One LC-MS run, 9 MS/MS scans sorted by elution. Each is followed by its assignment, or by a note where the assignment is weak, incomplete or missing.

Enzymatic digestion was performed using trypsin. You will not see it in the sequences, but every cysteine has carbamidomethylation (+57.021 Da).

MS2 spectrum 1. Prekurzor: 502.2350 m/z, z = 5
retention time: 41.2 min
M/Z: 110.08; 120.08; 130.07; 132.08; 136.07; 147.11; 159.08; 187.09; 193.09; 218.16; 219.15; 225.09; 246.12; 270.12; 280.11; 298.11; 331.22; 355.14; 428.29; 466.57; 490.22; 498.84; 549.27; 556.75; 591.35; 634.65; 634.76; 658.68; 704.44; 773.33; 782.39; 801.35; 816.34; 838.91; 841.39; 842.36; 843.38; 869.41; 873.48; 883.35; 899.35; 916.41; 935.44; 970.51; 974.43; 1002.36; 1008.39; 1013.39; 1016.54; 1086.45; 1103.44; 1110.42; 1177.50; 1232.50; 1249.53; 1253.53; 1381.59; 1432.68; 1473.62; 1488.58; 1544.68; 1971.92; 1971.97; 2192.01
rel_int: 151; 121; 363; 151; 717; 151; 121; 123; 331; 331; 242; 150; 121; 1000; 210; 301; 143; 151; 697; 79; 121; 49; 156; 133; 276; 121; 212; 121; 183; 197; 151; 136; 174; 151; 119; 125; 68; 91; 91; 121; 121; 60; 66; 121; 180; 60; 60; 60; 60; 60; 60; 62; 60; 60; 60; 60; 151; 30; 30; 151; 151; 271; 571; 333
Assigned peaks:
- y(1) +K, 147.11
- y(2) +A, 218.16
- y(4) +PI, 428.29
- y(5) +Y, 591.35
- y(6) +L, 704.44
- y(8) +HE, 970.51
- y(14) 2+, 838.91
- y(17) +ASH, 1971.97
- y(19) +GY, 2192.01
- b(2)-H2O, 298.11
- b(3)-H2O, 355.14
- p-NH3 5+, 498.84
- Imm-Y, 136.07
Possible sequences:
1. EWGYASHNGPDHWHELYPIAK (prob. 90%)

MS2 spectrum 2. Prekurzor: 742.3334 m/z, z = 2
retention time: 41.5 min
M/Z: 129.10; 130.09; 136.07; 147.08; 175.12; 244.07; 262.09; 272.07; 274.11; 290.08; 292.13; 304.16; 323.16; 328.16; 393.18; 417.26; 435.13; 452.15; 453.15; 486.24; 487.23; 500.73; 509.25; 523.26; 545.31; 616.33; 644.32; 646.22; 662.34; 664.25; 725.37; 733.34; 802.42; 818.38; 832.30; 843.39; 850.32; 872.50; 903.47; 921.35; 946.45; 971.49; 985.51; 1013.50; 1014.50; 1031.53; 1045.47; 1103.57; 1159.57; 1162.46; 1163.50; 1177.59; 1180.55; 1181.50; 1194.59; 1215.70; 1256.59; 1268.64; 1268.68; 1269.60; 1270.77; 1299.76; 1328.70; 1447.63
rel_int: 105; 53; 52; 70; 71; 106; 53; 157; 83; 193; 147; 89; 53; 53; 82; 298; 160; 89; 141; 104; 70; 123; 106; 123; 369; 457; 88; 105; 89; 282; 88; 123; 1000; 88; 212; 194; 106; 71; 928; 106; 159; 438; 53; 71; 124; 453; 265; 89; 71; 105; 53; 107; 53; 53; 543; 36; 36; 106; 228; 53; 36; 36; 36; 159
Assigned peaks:
- y(1) +R, 175.12
- y(2) +E, 304.16
- y(3) +L, 417.26
- y(4) +Q, 545.31
- y(5) +A, 616.33
- y(6) +W, 802.42
- y(7) +T, 903.47
- y(8) +Q, 1031.53
- y(9) +Y, 1194.59
- b(2) +EC, 290.08
- b(3) +Y, 453.15
- b(9), 1180.55
- y(8)-H2O, 1013.50
- y(8)-NH3, 1014.50
- y(9)-NH3, 1177.59
- b(2)-H2O, 272.07
- b(3)-H2O, 435.13
- b(5)-H2O, 664.25
- b(6)-H2O, 850.32
- b(7)-H2O, 921.35
- b(9)-H2O, 1162.46
- b(9)-NH3, 1163.50
- a(2), 262.09
- p-H2O 2+, 733.34
- internal-YQ, 292.13
- internal-YQT, 393.18
- internal-QTWA, 487.23
- Imm-Y, 136.07
Possible sequences:
1. ECYQTWAQLER (prob. 99%)

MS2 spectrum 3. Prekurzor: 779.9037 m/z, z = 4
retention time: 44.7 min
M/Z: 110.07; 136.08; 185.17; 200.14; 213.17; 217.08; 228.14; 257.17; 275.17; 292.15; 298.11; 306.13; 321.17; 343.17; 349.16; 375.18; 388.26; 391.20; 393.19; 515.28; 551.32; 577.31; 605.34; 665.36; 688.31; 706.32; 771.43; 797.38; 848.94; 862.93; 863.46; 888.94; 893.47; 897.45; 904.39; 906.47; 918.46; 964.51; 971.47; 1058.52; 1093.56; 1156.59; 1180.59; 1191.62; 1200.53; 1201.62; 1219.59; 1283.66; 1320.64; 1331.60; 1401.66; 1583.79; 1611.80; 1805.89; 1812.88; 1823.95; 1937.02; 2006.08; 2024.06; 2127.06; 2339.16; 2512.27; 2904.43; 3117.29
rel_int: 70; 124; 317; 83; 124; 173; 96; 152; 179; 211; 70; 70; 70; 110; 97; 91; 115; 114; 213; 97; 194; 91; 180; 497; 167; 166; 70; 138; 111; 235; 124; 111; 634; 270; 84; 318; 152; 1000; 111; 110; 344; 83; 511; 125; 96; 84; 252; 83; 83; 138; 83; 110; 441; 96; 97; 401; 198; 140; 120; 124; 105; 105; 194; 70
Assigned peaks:
- y(2) +QK, 275.17
- y(3) +L, 388.26
- y(4) +Y, 551.32
- y(5) +N, 665.36
- y(7) +DL, 893.47
- y(8) +A, 964.51
- y(9) +E, 1093.56
- y(10) +S, 1180.59
- y(22), 2512.27
- y(26), 2904.43
- b(2) +LV, 213.17
- b(6), 605.34
- b(9) +PSE, 918.46
- b(17), 1823.95
- b(18) +L, 1937.02
- b(19) +S, 2024.06
- b(22) +EAD, 2339.16
- b(24) 2+ +LN, 1283.66
- y(2)-H2O, 257.17
- b(8)-H2O, 771.43
- b(17)-H2O, 1805.89
- b(19)-H2O, 2006.08
- a(2), 185.17
- internal-LN-CO, 200.14
- internal-SE, 217.08
- internal-LN, 228.14
- internal-PGH, 292.15
- internal-LNY, 391.20
- internal-PGHT, 393.19
- Imm-H, 110.07
- Imm-Y, 136.08
Possible sequences:
1. LVPGHTPSEPQLRPEGQLSEADLNYLQK (prob. 90%)

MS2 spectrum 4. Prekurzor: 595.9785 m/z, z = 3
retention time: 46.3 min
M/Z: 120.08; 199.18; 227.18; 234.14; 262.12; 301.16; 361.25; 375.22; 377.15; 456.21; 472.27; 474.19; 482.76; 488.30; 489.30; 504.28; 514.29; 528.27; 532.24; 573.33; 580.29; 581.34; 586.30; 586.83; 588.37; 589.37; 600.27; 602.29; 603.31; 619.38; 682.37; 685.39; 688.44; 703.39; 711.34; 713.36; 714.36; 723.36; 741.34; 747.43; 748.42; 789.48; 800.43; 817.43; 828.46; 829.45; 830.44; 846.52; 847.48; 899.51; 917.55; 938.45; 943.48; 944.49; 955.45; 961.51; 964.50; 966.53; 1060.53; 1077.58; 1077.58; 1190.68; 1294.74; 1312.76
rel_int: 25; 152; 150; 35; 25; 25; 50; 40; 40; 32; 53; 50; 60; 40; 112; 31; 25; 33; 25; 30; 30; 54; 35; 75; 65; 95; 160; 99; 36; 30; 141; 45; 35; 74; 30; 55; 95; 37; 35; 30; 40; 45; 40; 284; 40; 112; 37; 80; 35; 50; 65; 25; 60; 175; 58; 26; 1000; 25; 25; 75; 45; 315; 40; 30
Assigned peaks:
- y(5), 589.37
- y(6) +V, 688.44
- y(7) +T, 789.48
- y(8) +G, 846.52
- y(9) +A, 917.55
- y(13), 1312.76
- b(4), 474.19
- b(7) +PGI, 741.34
- y(10)-H2O 2+, 514.29
- y(13)-H2O, 1294.74
Possible sequences:
1. DTQEPGIQAGTVTIISR (prob. 99%)

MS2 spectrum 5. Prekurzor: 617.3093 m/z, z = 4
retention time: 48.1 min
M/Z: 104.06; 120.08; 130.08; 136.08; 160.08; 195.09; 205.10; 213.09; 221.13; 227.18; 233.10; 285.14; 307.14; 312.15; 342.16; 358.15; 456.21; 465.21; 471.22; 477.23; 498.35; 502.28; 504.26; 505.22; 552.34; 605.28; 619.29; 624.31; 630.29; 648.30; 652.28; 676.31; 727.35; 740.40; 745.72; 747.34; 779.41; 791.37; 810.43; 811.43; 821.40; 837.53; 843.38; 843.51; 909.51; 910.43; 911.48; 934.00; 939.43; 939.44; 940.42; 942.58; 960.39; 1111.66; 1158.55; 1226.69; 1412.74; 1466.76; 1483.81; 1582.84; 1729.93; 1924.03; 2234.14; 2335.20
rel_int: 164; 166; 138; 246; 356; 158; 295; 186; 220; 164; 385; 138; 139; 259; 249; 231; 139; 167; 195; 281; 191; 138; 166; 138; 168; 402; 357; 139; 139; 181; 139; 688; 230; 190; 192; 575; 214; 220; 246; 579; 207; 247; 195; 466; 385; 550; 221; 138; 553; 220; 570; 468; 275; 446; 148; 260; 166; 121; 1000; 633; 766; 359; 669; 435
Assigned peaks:
- y(4), 498.35
- y(9), 1111.66
- y(10) +D, 1226.69
- y(12) +GE, 1412.74
- y(13) +A, 1483.81
- y(14) +V, 1582.84
- y(15) +F, 1729.93
- y(16) 2+ +H, 934.00
- y(17) +G, 1924.03
- y(19) +FY, 2234.14
- y(20) +T, 2335.20
- b(2) +MT, 233.10
- y(7)-NH3, 837.53
- y(13)-NH3, 1466.76
- a(1), 104.06
- a(2), 205.10
- internal-GHF, 342.16
- internal-YGH, 358.15
- internal-FYGH, 505.22
- Imm-F, 120.08
- Imm-Y, 136.08
Possible sequences:
1. MTFYGHFVAGEDQESIRPLIR (prob. 99%)
Looks chimeric with: KYPLLLDVYAGPCSQK (3+), giving y(5) 619.29, y(6) 676.31, y(7) 747.34, b(7) 843.51, b(8) 942.58

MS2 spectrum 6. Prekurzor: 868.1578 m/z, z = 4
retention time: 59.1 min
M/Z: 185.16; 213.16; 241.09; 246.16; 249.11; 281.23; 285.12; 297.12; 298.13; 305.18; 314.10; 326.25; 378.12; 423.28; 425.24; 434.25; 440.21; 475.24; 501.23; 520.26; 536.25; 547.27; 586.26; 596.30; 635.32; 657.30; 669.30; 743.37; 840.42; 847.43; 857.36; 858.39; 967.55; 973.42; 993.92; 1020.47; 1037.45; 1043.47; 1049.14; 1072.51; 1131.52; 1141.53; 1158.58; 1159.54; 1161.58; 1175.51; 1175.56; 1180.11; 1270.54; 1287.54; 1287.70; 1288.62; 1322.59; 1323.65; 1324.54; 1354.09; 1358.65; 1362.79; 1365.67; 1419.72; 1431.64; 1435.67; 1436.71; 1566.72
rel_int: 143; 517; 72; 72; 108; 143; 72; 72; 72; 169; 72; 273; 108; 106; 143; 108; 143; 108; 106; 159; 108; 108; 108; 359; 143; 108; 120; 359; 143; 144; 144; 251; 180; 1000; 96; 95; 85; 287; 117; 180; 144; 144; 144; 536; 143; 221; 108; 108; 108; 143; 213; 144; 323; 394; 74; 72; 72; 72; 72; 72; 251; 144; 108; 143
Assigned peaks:
- y(3) +GTK, 305.18
- y(5) +YQ, 596.30
- y(6) +F, 743.37
- y(7) +D, 858.39
- y(8) +D, 973.42
- y(9) +V, 1072.51
- y(10) +S, 1159.54
- y(11) +Q, 1287.54
- y(13) +GS, 1431.64
- b(2) +LV, 213.16
- b(3) +L, 326.25
- b(4) +P, 423.28
- y(7)-H2O, 840.42
- y(10)-H2O, 1141.53
- y(11)-NH3, 1270.54
- a(2), 185.16
- internal-PGGID, 440.21
- internal-QFPF, 520.26
Possible sequences:
1. LVLPGGIDTHTHM[Oxidation]QFPFMGSQSVDDFYQGTK (prob. 55%)
2. LVLPGGIDTHTHMQFPFM[Oxidation]GSQSVDDFYQGTK (prob. 35%)
The peaks do not settle the modification site.

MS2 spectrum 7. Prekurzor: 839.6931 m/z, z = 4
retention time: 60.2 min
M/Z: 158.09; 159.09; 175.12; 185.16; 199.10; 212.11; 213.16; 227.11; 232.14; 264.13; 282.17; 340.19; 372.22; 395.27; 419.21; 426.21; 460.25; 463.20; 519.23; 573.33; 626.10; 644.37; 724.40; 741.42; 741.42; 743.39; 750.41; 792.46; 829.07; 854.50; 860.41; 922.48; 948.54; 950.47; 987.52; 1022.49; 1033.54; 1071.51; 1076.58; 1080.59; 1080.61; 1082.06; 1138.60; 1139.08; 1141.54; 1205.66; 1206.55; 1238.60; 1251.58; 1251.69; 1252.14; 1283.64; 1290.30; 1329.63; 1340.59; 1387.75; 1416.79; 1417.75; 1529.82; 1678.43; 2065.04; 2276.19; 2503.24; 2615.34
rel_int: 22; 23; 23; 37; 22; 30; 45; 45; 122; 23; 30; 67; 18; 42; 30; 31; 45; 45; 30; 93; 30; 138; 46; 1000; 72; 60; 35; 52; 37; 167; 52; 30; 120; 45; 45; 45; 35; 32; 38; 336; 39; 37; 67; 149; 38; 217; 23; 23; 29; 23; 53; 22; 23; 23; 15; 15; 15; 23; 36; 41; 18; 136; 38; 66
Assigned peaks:
- y(1) +R, 175.12
- y(2) +G, 232.14
- y(4) +LD, 460.25
- y(5) +L, 573.33
- y(6) +A, 644.37
- y(7) +P, 741.42
- y(8) +I, 854.50
- y(10) +PE, 1080.61
- b(2) +VL, 213.16
- b(7), 792.46
- b(9) +GV, 948.54
- b(11) +WA, 1205.66
- b(13) +PN, 1416.79
- b(14) +L, 1529.82
- b(18), 2065.04
- b(20) +PN, 2276.19
- b(20) 2+, 1138.60
- b(23) +PEI, 2615.34
- y(1)-NH3, 158.09
- y(7)-NH3, 724.40
- y(13)-H2O, 1387.75
- b(4)-H2O, 395.27
- a(2), 185.16
- internal-PEI, 340.19
- internal-HNPN, 463.20
- Imm-W, 159.09
Possible sequences:
1. VLLSLEHGVWAPNLHFHNPNPEIPALLDGR (prob. 99%)

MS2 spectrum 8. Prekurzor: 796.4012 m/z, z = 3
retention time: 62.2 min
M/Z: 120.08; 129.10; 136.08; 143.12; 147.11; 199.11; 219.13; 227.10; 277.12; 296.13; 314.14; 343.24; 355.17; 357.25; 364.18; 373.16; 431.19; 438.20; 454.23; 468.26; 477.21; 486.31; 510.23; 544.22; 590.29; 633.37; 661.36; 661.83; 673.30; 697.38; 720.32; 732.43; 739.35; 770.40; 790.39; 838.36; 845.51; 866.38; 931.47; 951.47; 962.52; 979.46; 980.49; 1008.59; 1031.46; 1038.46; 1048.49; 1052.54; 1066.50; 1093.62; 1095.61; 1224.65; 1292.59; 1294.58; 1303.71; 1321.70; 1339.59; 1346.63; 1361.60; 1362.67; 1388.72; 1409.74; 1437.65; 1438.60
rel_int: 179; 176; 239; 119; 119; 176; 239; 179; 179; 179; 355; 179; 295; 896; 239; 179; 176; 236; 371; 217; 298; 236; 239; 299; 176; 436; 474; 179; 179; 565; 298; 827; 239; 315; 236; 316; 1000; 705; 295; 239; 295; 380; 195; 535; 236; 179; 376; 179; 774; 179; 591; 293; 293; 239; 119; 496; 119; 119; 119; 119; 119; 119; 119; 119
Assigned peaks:
- y(1) +K, 147.11
- y(3) +PL, 357.25
- y(4) +E, 486.31
- y(5) +F, 633.37
- y(6) +V, 732.43
- y(7) +L, 845.51
- y(8) +Y, 1008.59
- y(9) +S, 1095.61
- y(10) +E, 1224.65
- y(11) +P, 1321.70
- y(11) 2+, 661.36
- b(7), 866.38
- b(8) +L, 979.46
- b(9) +S, 1066.50
- b(11) +PE, 1292.59
- b(16) 2+, 951.47
- y(11)-H2O, 1303.71
- b(5)-H2O, 590.29
- b(5)-NH3 2+, 296.13
- b(6)-NH3, 720.32
- b(9)-H2O, 1048.49
- b(12)-H2O, 1361.60
- p-H2O 3+, 790.39
- internal-PE-CO, 199.11
- internal-PE, 227.10
- internal-FE, 277.12
- internal-SPE, 314.14
- internal-PESY, 477.21
- Imm-Y, 136.08
Possible sequences:
1. WLHGNEELSPESYLVFEPLK (prob. 99%)

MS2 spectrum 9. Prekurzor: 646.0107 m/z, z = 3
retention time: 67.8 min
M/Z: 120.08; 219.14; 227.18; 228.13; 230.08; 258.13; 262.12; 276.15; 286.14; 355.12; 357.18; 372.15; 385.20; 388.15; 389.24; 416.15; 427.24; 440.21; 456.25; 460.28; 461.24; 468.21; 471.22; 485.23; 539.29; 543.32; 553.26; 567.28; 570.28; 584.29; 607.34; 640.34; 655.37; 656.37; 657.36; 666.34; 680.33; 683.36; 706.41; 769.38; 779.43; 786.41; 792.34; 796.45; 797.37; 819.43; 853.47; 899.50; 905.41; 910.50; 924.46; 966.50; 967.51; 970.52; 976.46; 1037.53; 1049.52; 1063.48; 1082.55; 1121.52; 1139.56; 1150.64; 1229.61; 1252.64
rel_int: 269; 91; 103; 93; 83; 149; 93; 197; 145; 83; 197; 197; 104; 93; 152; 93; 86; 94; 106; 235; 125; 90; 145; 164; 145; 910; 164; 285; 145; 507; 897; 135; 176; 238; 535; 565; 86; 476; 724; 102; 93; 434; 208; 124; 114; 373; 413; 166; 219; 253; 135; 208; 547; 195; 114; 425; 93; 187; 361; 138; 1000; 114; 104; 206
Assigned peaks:
- y(2) +EK, 276.15
- y(3) +L, 389.24
- y(4) +A, 460.28
- y(5) +F, 607.34
- y(6) +V, 706.41
- y(7) 2+ +F, 427.24
- y(8) +G, 910.50
- y(9) +G, 967.51
- y(11) +GD, 1139.56
- y(11) 2+, 570.28
- y(12) +I, 1252.64
- b(2) +LN, 228.13
- b(5) +AGE, 485.23
- b(6) +V, 584.29
- b(7) +V, 683.36
- b(8) +I, 796.45
- b(9) +G, 853.47
- b(12) +DGG, 1082.55
- b(13) +F, 1229.61
- y(11)-H2O, 1121.52
- b(5)-NH3, 468.21
- b(6)-NH3, 567.28
- b(7)-NH3, 666.34
- b(8)-NH3, 779.43
- a(7), 655.37
- internal-GDG, 230.08
- internal-GGF, 262.12
- internal-GEV, 286.14
- internal-NAGE, 372.15
- internal-GEVV, 385.20
- internal-FALE, 461.24
- Imm-F, 120.08
- a(7) M+1, 656.37
Possible sequences:
1. LNAGEVVIGDGGFVFALEK as its M+1 isotope (prob. 90%)